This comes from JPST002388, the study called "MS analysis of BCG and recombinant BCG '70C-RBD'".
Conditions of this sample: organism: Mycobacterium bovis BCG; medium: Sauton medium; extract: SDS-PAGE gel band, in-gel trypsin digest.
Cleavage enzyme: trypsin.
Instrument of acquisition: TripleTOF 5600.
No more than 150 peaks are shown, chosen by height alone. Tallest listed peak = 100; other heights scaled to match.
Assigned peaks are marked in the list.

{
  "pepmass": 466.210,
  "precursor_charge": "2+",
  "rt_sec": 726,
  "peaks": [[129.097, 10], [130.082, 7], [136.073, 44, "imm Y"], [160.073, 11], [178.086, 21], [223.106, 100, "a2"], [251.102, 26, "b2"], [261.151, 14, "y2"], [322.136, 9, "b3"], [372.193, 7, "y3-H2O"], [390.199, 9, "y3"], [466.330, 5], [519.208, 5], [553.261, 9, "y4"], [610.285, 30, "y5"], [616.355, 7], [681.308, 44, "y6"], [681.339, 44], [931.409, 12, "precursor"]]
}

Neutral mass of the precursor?
(m/z − 1.00728) × 2 = 930.405 Da.

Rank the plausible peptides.
SYAGYENK
Assignment confidence: very strong

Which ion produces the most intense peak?
The m/z 223.106 peak is a2, meaning the first 2 residues (SY), charge 1+, minus CO.

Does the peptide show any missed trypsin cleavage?
No missed cleavages.

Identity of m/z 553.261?
Ion y4 is the peak at m/z 553.261: the last 4 residues (YENK), charge 1+.